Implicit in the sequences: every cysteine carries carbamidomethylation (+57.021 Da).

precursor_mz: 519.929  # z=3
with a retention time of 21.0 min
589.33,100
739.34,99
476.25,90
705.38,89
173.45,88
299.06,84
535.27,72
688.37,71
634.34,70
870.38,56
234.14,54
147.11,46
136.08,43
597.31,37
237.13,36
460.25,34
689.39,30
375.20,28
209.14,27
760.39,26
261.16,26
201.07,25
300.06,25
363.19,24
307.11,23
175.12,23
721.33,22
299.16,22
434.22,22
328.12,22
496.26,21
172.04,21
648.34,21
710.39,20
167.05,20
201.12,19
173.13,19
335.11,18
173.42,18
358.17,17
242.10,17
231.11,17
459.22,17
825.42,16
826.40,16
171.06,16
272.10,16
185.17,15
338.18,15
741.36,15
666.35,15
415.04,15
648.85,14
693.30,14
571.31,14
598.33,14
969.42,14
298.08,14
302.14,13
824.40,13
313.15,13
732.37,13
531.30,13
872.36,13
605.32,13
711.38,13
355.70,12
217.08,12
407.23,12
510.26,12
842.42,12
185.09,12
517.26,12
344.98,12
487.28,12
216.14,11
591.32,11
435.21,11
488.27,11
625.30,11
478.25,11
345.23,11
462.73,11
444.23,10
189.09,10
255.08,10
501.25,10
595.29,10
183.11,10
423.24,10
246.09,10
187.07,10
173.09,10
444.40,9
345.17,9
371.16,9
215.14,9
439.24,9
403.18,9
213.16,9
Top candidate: HVTTGEGGMVLTNNK [near certain]
Mods: none
Share of listed intensity explained: 28%
Cleavages seen: 12 of 14
Source protein: UDP-4-keto-6-deoxy-N-acetylglucosamine 4-aminotransferase (pseC, D5RFF7)
Protein positions: 185-199
Organism: Fusobacterium nucleatum
Neutral mass: 1556.765 Da
Residues whose order the peaks leave open: H1-V2
Assigned peaks:
147.11: y(1)
209.14: a(2)
237.13: b(2)
261.16: y(2)
313.15: b(6)^2
338.18: b(3)
358.17: y(3)-NH3
375.20: y(3)
439.24: b(4)
459.22: y(4)-NH3
476.25: y(4)
478.25: b(5)-H2O
496.26: b(5)
589.33: y(5)
625.30: b(6)
721.33: b(8)-H2O
739.34: b(8)
870.38: b(9)

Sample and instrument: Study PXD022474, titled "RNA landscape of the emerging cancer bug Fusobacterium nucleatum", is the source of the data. Organism: Fusobacterium nucleatum subsp. nucleatum ATCC 23726. Conditions of this sample: strain: ATCC 23726. Digestion protease: trypsin. How were the spectra acquired? On Orbitrap Fusion, using HCD.